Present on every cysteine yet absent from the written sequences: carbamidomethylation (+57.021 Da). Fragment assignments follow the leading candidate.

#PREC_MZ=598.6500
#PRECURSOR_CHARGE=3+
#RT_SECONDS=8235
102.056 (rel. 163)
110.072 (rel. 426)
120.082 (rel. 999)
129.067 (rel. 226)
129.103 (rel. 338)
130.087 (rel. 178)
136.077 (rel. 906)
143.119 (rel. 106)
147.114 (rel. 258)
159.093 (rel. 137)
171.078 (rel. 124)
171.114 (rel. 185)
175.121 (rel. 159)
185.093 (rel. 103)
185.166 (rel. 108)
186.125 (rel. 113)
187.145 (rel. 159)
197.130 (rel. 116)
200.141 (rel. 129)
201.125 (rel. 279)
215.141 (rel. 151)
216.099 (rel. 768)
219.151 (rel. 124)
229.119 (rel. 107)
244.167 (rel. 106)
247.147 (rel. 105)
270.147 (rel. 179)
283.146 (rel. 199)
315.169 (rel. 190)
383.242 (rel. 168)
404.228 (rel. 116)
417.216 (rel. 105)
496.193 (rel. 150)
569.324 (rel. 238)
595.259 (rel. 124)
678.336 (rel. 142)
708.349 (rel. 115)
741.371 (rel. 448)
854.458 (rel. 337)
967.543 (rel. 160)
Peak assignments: 147.114: y1, 383.242: y3, 569.324: y4, 741.371: y6, 854.458: y7, 967.543: y8, 216.099: b2, 315.169: b3, 129.103: y1-18, 130.087: y1-17, 143.119: internal-LG-28, 171.114: internal-LG, 187.145: internal-TL-28, 197.130: internal-TL-18, 215.141: internal-TL, 219.151: internal-VF-28, 247.147: internal-VF, 110.072: Imm-H, 120.082: Imm-F, 136.077: Imm-Y, 159.093: Imm-W
Sequences that fit: {"TNVFYTTLLGDWHVK": "99%"}
Molecular formula: C85H124N20O23 | Matched intensity: 70% | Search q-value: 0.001 | Measured neutral mass: 1792.928 Da | Residues the ladder does not order: T1-N2, F4-T7, G10-D11, H13-V14

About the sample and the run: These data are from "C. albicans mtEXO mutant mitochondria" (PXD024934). Sample organism: Candida albicans. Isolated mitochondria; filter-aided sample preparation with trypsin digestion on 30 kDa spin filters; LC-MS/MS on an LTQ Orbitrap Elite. Conditions of this sample: material: isolated mitochondria; extract: FASP trypsin digest. Digestion enzyme: trypsin. Recorded with HCD fragmentation (instrument: LTQ Orbitrap Elite).